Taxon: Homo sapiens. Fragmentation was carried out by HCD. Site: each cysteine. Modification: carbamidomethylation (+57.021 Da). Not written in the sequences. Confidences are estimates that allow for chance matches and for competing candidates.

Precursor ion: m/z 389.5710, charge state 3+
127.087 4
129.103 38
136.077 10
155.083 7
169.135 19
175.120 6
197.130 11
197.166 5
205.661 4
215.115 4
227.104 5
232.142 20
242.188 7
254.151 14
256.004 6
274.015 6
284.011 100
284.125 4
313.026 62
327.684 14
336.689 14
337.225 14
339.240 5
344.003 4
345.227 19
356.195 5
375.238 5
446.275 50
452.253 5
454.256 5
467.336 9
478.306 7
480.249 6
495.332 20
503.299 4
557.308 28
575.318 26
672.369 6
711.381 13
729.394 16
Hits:
- KIPVGPETLGR (prob. 99%)
Modifications: none | Theoretical neutral mass: 1165.6819 Da | Mass error: +7.9 ppm | Bond coverage: 9 of 10 | Protein match: ATP synthase F(1) complex subunit beta, mitochondrial (ATP5F1B, P06576) | Precursor neutral mass: 1165.691 Da
Explained peaks: 127.087: internal GP-CO; 155.083: internal GP; 169.135: internal PV-CO; 175.120: y1; 197.130: internal PV; 215.115: y2-NH3; 227.104: internal PE; 232.142: y2; 242.188: b2; 254.151: internal PVG; 284.125: internal GPE; 327.684: y6-H2O(2+); 336.689: y6(2+); 339.240: b3; 345.227: y3; 356.195: y7-H2O(2+); 446.275: y4; 454.256: y9-H2O(2+); 467.336: a5; 478.306: b5-NH3; 480.249: internal PVGPE; 495.332: b5; 557.308: y5-H2O; 575.318: y5; 672.369: y6; 711.381: y7-H2O; 729.394: y7